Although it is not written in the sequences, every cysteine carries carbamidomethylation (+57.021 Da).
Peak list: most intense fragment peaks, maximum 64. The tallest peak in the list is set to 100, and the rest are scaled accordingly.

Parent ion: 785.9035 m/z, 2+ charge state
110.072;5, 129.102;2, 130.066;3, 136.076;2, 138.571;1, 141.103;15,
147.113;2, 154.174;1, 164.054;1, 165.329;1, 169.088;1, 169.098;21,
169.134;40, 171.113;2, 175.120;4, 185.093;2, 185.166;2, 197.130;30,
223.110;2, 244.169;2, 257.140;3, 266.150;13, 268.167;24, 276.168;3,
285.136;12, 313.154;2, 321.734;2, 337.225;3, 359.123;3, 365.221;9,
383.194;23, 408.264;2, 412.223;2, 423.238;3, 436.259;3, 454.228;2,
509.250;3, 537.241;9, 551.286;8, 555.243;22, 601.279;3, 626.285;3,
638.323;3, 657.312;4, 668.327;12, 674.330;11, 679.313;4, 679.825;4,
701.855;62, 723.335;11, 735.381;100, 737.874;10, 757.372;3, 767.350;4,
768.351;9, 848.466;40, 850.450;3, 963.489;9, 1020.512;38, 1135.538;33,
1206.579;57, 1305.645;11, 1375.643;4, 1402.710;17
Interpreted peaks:
735.381  y6
701.855  y13(2+)
1206.579  y11
848.466  y7
169.134  PV-28 internal
1020.512  b11
1135.538  y10
197.130  PV internal
268.167  APV internal
383.194  PVAD internal
555.243  PVADGD internal
169.098  b2
1402.710  y13
141.103  a2
266.150  b3
1305.645  y12
723.335  b8
365.221  b4
963.489  y8
551.286  b6
175.120  y1
436.259  b5
337.225  a4
423.238  y3
276.168  y2
638.323  y5
359.123  ADGD internal
408.264  a5
313.154  PSQ internal
171.113  VA internal
185.093  PS internal
Putative peptide: PAPVADGDIPSQFTR
How sure: firm
Competing matches: n/a
Modified residues: none | Formula: C69H107N19O23 | Calculated mass: 1569.7787 Da | Explained intensity: 82% | Protein match: Protein Smaug homolog 2 (SAMD4B, Q5PRF9) | Location: 463-477 | Species: Homo sapiens | Neutral mass: 1569.792 Da | Order taken from the database: P1-A2

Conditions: The sample under study is from Homo sapiens. Precursor fragmentation: HCD.